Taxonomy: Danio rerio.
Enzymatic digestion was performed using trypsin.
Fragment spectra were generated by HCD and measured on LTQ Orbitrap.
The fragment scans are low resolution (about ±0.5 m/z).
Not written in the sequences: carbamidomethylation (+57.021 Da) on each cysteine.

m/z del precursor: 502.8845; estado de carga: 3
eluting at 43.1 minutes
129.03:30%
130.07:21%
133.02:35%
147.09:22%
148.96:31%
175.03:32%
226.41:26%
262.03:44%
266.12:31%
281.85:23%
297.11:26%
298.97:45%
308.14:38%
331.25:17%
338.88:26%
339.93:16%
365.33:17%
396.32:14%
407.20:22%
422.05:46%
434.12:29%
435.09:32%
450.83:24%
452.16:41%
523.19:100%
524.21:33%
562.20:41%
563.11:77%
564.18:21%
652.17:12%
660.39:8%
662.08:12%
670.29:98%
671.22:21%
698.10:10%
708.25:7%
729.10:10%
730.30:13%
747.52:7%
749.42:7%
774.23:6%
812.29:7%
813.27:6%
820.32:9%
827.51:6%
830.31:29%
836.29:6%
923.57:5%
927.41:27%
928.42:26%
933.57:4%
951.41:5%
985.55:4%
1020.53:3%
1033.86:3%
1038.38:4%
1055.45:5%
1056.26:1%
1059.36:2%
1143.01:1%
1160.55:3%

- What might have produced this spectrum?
  #1 QWHQPCFTCSR - 99%

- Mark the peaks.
  175.03 y1
262.03 y2
422.05 y3
523.19 y4
670.29 y5
830.31 y6
927.41 y7
1055.45 y8
452.16 b3
812.29 y6-H2O
1038.38 y8-NH3
297.11 b2-H2O
434.12 b3-H2O
562.20 b4-H2O
820.32 b6-NH3
524.21 y4 isotope
671.22 y5 isotope
1056.26 y8 isotope

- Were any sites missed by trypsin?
  No, none.

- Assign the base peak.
  The peak at m/z 523.19 belongs to y4, i.e. the last 4 residues (TCSR), charge 1+.

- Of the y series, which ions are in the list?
  y1, y2, y3, y4, y5, y6, y7 and y8.